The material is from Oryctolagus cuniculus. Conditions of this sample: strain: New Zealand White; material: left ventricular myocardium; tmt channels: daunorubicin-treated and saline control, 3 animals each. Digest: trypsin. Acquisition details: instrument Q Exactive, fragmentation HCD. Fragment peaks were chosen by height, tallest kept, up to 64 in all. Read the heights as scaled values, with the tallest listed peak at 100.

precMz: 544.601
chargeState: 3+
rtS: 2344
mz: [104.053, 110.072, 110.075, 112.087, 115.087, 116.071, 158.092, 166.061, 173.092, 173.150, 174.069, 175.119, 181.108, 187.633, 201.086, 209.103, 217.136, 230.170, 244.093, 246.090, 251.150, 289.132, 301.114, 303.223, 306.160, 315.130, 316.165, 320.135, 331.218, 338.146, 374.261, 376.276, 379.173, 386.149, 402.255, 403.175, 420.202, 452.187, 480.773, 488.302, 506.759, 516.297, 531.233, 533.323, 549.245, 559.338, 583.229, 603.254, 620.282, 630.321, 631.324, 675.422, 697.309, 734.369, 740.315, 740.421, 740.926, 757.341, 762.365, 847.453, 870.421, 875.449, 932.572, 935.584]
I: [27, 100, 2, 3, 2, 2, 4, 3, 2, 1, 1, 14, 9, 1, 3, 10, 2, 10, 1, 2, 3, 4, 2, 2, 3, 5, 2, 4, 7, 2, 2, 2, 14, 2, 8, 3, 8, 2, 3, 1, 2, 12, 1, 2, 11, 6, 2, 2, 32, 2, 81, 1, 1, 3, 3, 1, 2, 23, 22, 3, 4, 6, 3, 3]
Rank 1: [+229.1629]-TANDMIHAENMR
Confidence: almost certain
Molecular formula: C63[13C]4H111N20[15N]O22S2; Theoretical neutral mass: 1630.7759 Da; Explained intensity: 91%; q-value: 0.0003; Species: Oryctolagus cuniculus; Measured neutral mass: 1630.781 Da; Residues whose order the peaks leave open: none
Matched peaks:
175.119: y1+
306.160: y2+
420.202: y3+
549.245: y4+
620.282: y5+
757.341: y6+
379.173: y6++
870.421: y7+
331.218: b1+
402.255: b2+
516.297: b3+
631.324: b4+
762.365: b5+
875.449: b6+
506.759: b7++
158.092: y1-NH3+
289.132: y2-NH3+
403.175: y3-NH3+
531.233: y4-H2O+
603.254: y5-NH3+
740.315: y6-NH3+
303.223: a1+
374.261: a2+
488.302: a3+
734.369: a5+
847.453: a6+
173.092: int. AE-CO
181.108: int. HA-CO
201.086: int. AE
209.103: int. HA
244.093: int. EN
246.090: int. NM
251.150: int. IH
301.114: int. AND
315.130: int. AEN
320.135: int. HAE-H2O
338.146: int. HAE
452.187: int. HAEN
104.053: immonium M
110.072: immonium H
112.087: immonium R-NH3
230.170: tag ion